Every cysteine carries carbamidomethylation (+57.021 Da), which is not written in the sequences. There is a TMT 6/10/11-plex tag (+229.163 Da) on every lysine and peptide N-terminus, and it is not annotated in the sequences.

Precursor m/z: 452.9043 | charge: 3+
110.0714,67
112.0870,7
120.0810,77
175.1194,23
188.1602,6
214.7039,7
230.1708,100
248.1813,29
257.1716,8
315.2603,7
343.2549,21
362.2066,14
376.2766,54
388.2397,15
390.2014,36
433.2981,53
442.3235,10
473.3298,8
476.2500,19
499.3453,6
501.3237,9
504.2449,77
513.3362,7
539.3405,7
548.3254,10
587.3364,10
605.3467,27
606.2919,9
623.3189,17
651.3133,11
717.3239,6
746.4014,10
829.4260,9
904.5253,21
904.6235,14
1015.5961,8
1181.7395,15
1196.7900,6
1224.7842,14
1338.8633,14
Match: CNFTGDGK - high
Modifications: only the fixed ones
Formula: C52[13C]8H95N13[15N]2O18S
Monoisotopic mass: 1355.6909 Da
Precursor mass error: +0.1 ppm
Explained intensity: 58%
Cleavages seen: 7 of 7
Species: Homo sapiens
Order not fixed by the main ion series: none
Identified fragments: 230.17 (whole tag) | 504.24 (b2) | 120.08 (F immonium) | 376.28 (y1) | 433.30 (y2) | 390.20 (b1) | 605.35 (y4) | 476.25 (a2) | 623.32 (a3) | 362.21 (a1) | 651.31 (b3) | 587.34 (y4-H2O) | 548.33 (y3)

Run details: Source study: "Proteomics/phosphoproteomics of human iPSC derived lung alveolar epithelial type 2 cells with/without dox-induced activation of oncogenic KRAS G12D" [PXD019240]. Organism(s): Homo sapiens. Sample conditions: strain: iPSC line with NKX2-1 GFP and SFTPC tdTomato reporters; material: iPSC-derived alveolar epithelial type 2 cells; genotype: doxycycline-inducible KRAS G12D in AAVS1; extract: whole proteome; tmt mix: doxycycline vs vehicle. Enzymatic digestion was performed using trypsin. The mass spectrometer was Q Exactive HF-X. The peak lists were processed by MaxQuant, which moves fragments of known charge to their 1+ m/z.